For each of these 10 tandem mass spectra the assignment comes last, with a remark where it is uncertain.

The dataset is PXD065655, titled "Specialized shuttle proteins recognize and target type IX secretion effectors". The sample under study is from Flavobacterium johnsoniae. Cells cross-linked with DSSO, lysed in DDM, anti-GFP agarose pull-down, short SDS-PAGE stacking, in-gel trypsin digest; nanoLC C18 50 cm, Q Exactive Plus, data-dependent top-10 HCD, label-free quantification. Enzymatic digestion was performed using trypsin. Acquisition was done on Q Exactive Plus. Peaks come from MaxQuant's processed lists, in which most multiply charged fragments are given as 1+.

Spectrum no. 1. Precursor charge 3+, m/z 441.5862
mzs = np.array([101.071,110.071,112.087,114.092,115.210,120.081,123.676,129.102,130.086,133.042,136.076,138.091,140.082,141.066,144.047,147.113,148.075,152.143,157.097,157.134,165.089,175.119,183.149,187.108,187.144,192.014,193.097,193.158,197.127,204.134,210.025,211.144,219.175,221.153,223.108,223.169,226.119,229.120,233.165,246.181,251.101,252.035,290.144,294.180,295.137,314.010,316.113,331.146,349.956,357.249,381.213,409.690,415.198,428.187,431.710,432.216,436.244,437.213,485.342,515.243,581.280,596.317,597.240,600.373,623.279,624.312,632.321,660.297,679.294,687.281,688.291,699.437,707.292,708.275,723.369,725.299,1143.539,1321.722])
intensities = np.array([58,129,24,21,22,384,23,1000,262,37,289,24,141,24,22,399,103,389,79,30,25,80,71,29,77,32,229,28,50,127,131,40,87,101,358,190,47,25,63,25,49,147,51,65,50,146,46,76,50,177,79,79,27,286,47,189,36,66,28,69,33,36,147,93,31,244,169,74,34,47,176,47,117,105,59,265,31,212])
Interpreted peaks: 147.113 = y1 +K | 357.249 = y3 +PI | 485.342 = y4 +K | 600.373 = y5 +D | 699.437 = y6 +V | 428.187 = b3 +[+27.9949]-ENR | 624.312 = b5 +PV | 723.369 = b6 +V | 129.102 = y1-18 | 130.086 = y1-17 | 596.317 = a5 | 112.087 = immonium R-17
Putative peptide: [+27.9949]-ENRPVVDKPIK (30%)

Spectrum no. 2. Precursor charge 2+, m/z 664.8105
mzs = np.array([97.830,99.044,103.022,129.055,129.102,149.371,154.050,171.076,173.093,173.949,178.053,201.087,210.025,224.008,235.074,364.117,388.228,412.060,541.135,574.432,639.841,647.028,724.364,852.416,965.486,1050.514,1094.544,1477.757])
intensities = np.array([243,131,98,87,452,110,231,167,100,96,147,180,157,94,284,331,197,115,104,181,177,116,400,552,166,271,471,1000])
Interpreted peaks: 724.364 = y5 | 852.416 = y6 +Q | 1094.544 = y8 +EL | 235.074 = b2 +SM[+15.9949] | 364.117 = b3 +E | 171.076 = b2-64
Putative peptide: SM[+15.9949]ELQD[+57.0215]TYLR (35%)

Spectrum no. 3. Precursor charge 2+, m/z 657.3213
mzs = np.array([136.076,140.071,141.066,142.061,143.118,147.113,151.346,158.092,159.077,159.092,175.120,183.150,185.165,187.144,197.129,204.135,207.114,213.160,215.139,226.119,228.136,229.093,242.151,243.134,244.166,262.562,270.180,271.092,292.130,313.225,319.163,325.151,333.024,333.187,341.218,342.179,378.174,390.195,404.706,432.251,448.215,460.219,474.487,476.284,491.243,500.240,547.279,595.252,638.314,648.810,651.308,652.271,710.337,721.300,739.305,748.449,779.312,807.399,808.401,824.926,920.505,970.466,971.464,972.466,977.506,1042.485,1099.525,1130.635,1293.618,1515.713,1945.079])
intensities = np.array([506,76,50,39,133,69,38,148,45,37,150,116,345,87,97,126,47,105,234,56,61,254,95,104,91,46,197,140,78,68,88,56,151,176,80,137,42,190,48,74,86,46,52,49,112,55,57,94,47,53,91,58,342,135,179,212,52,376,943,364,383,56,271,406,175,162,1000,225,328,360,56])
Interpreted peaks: 147.113 = y1 +K | 432.251 = y4 +VAS[+27.9949] | 547.279 = y5 +D | 710.337 = y6 +Y | 972.466 = y8 +YV | 229.093 = b2 +NN | 342.179 = b3 +L | 325.151 = b3-17 | 648.810 = precursor-17^2 | 136.076 = immonium Y
Putative peptide: NNLYVYDVAS[+27.9949]K (85%)
Intensity explained: 17% | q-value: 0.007 | Stretches of unproven order: Y4-V5, V8-S10

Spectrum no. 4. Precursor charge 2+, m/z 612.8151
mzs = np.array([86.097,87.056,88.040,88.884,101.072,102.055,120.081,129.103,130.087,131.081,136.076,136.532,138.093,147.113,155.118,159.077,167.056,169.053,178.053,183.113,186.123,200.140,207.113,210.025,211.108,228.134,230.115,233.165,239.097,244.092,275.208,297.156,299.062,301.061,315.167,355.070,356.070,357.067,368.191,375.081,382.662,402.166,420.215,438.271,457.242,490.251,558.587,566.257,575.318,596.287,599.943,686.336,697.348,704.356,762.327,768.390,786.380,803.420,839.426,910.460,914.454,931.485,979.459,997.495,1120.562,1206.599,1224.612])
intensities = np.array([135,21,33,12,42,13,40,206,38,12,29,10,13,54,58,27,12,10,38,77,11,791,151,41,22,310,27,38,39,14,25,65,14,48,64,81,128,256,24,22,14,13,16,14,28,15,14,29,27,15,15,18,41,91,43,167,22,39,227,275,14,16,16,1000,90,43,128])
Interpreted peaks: 147.113 = y1 +K | 275.208 = y2 +K | 438.271 = y3 +Y | 697.348 = y5 +D[+57.0215]S | 768.390 = y6 +A | 839.426 = y7 +A | 420.215 = y7^2 | 910.460 = y8 +A | 997.495 = y9 +S | 228.134 = b2 +NL | 315.167 = b3 +S | 457.242 = b5 +AA | 129.103 = y1-18 | 130.087 = y1-17 | 490.251 = y9-18^2 | 211.108 = b2-17 | 297.156 = b3-18 | 368.191 = b4-18 | 87.056 = a1 | 200.140 = a2 | 131.081 = int(SA-28) | 159.077 = int(SA) | 230.115 = int(SAA) | 244.092 = int(AD[+57.0215]) | 86.097 = immonium L/I | 136.076 = immonium Y
Putative peptide: NLSAAAD[+57.0215]SYKK (75%)

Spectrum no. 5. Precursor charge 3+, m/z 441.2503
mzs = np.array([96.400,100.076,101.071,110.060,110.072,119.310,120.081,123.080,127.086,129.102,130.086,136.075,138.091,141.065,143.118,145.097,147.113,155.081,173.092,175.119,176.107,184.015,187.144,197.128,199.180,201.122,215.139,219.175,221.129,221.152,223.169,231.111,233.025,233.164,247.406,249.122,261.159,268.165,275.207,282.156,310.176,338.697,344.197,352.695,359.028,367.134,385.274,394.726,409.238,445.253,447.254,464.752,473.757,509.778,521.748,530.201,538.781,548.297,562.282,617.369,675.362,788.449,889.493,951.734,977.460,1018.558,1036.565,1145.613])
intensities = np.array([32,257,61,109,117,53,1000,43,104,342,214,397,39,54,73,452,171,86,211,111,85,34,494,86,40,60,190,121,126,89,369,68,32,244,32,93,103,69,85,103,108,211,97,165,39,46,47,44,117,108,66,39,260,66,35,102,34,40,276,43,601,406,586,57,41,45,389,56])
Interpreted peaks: 147.113 = y1 +K | 275.207 = y2 +K | 447.254 = y3 +D[+57.0215] | 562.282 = y4 +D | 675.362 = y5 +I | 788.449 = y6 +L | 394.726 = y6^2 | 889.493 = y7 +T | 445.253 = y7^2 | 1036.565 = y8 +F | 173.092 = b2 +AT | 129.102 = y1-18 | 130.086 = y1-17 | 1018.558 = y8-18 | 509.778 = y8-18^2 | 155.081 = b2-18 | 268.165 = b3-18 | 145.097 = a2 | 187.144 = int(TL-28) | 197.128 = int(TL-18) | 215.139 = int(TL) | 221.129 = int(FT-28) | 231.111 = int(FT-18) | 233.164 = int(LF-28) | 249.122 = int(FT) | 261.159 = int(LF) | 120.081 = immonium F
Putative peptide: ATLFTLIDD[+57.0215]KK (70%)

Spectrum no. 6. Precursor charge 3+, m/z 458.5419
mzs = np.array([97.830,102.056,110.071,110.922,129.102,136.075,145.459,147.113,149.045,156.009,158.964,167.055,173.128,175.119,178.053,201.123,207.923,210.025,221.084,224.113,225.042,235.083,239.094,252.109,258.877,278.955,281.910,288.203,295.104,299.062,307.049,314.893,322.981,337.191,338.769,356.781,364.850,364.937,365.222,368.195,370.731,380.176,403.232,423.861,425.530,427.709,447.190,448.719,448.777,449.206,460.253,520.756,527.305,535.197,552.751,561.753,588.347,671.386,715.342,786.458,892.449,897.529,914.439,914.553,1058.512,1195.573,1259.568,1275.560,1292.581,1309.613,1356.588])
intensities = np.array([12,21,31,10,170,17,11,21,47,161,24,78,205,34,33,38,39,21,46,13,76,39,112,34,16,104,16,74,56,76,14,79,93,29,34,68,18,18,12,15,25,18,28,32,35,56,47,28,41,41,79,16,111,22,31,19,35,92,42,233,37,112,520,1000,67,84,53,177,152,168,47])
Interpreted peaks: 175.119 = y1 +R | 288.203 = y2 +L | 460.253 = y3 +D[+57.0215] | 588.347 = y4 +K | 368.195 = y5^2 +M[+15.9949] | 561.753 = y8^2 +EEE | 1259.568 = y9 +H | 252.109 = b2 +NH | 671.386 = y5-64 | 1058.512 = y8-64 | 552.751 = y8-18^2 | 1195.573 = y9-64 | 235.083 = b2-17 | 535.197 = b8-17^2 | 224.113 = a2 | 102.056 = immonium E | 110.071 = immonium H
Putative peptide: NHEEEM[+15.9949]KD[+57.0215]LR (35%)

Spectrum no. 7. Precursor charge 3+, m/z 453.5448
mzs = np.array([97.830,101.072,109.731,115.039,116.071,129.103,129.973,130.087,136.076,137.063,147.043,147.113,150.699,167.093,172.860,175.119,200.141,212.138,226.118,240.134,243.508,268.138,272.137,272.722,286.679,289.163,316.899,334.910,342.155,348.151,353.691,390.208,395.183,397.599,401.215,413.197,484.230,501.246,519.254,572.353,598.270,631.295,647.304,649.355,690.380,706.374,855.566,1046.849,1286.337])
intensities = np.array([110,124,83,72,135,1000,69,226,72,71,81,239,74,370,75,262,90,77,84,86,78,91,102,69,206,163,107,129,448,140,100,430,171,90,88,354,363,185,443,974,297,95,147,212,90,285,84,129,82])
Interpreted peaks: 175.119 = y1 +R | 289.163 = y2 +N | 390.208 = y3 +T | 519.254 = y4 +E | 647.304 = y5 +Q | 342.155 = b2 +[+57.0215]-HF | 413.197 = b3 +A | 484.230 = b4 +A | 598.270 = b5 +N | 272.137 = y2-17 | 501.246 = y4-18 | 395.183 = b3-18 | 348.151 = b6-17^2 | 167.093 = a1 | 101.072 = immonium Q
Putative peptide: [+57.0215]-HFAANNQETNR (40%); alternatively H[+57.0215]FAANNQETNR (30%)
The site of the modification is ambiguous.

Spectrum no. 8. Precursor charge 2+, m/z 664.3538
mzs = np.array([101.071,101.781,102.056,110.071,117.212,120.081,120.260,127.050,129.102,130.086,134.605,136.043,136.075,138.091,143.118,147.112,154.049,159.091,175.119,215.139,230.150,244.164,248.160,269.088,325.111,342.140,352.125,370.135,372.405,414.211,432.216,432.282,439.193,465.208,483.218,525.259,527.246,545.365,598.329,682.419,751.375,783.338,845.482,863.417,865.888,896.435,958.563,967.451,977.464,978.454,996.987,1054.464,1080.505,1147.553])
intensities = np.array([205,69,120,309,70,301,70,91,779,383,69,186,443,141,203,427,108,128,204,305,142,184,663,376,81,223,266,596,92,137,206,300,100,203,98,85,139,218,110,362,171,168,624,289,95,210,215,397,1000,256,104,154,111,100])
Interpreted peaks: 147.112 = y1 +K | 248.160 = y2 +T | 432.282 = y4 +AI | 545.365 = y5 +L | 682.419 = y6 +H | 845.482 = y7 +Y | 958.563 = y8 +L | 269.088 = b3 +D[-18.0106]GN | 370.135 = b4 +T | 483.218 = b5 +L | 783.338 = b7 +YH | 896.435 = b8 +L | 967.451 = b9 +A | 129.102 = y1-18 | 130.086 = y1-17 | 230.150 = y2-18 | 352.125 = b4-18 | 465.208 = b5-18 | 127.050 = a2 | 342.140 = a4 | 215.139 = int(TL) | 414.211 = int(LYH) | 110.071 = immonium H | 136.075 = immonium Y
Putative peptide: D[-18.0106]GNTLYHLAITK (85%)
Intensity explained: 61% | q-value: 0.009 | Stretches of unproven order: D1-N3

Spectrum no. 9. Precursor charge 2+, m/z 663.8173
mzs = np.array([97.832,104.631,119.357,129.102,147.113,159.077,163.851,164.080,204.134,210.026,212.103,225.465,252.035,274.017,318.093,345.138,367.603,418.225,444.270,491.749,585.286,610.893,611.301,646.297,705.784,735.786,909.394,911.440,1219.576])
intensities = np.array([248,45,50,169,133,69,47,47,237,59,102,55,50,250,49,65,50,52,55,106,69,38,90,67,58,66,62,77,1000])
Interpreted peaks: 147.113 = y1 +K | 204.134 = y2 +G | 418.225 = y4 +VD | 911.440 = y8 | 491.749 = y9^2 +A | 159.077 = b2 +GT | 345.138 = b4 +AD | 909.394 = b9 | 129.102 = y1-18 | 212.103 = b3-18
Putative peptide: GTADAGE[+57.0215]HIVDGK (35%); alternatively GTADAGEH[+57.0215]IVDGK (35%)
The site of the modification is ambiguous.

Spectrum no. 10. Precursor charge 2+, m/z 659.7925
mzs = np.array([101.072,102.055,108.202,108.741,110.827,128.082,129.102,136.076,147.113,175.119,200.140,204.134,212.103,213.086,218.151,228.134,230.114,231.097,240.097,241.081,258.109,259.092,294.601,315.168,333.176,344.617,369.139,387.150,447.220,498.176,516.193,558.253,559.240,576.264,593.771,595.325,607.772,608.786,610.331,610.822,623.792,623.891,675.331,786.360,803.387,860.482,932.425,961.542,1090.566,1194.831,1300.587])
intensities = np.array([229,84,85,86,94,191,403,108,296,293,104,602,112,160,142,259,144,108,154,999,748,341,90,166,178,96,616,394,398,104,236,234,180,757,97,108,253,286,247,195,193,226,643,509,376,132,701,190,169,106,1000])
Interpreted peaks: 147.113 = y1 +K | 204.134 = y2 +G | 333.176 = y3 +E | 447.220 = y4 +N | 576.264 = y5 +E | 675.331 = y6 +V | 803.387 = y7 +Q | 932.425 = y8 +E | 259.092 = b2 +[+27.9949]-ET | 387.150 = b3 +Q | 516.193 = b4 +E | 129.102 = y1-18 | 315.168 = y3-18 | 558.253 = y5-18 | 559.240 = y5-17 | 786.360 = y7-17 | 241.081 = b2-18 | 369.139 = b3-18 | 231.097 = a2 | 200.140 = int(QV-28) | 212.103 = int(TQ-18) | 228.134 = int(QV) | 230.114 = int(TQ) | 240.097 = int(QE-18) | 258.109 = int(QE) | 101.072 = immonium Q | 102.055 = immonium E
Putative peptide: [+27.9949]-ETQEQVENEGK (90%)
Intensity explained: 68% | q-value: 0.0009 | Stretches of unproven order: E1-T2